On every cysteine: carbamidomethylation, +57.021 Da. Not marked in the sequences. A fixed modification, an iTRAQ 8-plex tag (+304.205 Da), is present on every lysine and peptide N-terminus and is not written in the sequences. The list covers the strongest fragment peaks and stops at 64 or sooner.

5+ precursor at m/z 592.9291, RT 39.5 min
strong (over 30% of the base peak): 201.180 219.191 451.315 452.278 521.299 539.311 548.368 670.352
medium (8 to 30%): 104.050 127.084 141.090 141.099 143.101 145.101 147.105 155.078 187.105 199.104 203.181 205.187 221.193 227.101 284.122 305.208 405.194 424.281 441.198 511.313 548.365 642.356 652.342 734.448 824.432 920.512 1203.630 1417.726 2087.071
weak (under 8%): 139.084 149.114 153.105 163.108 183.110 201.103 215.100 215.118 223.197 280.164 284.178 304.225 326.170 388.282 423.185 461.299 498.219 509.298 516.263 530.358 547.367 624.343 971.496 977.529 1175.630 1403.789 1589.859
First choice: FSMPGFKGEGPEVDVNLPK 0.99
Elemental formula: C114[13C]21H214N31[15N]3O37S; Monoisotopic mass: 2959.6245 Da; Mass error: -5.2 ppm; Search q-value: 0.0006; Neutral mass: 2959.609 Da
Fragment ions:
  451.315 y1
  548.368 y2
  452.278 b1
  539.311 b2
  670.352 b3
  824.432 b5
  971.496 b6
  1403.789 b7
  1589.859 b9
  2087.071 b14
  530.358 y2-H2O
  521.299 b2-H2O
  652.342 b3-H2O
  977.529 b13-H2O^2+
  424.281 a1
  511.313 a2
  642.356 a3
  187.105 int. VD-CO
  215.100 int. VD
  227.101 int. PE
  284.122 int. EGP
  326.170 int. PEV
  441.198 int. PEVD
  734.448 int. PGFK
  920.512 int. PGFKGE
  104.050 M immonium

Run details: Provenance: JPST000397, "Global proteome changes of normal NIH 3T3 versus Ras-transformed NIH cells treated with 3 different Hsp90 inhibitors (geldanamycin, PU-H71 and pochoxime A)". The biological source of the sample is Mus musculus. The sample: material: cultured fibroblast cells; time: 24 h treatment; medium: DMEM with 10% fetal bovine serum; mixed in run: normal NIH-3T3 and Ras-transformed NIH-3T3 cells treated with vehicle (DMSO), geldanamycin, PU-H71 or pochoxime A. Proteolytic enzyme: trypsin. Instrument for these spectra: TripleTOF 5600.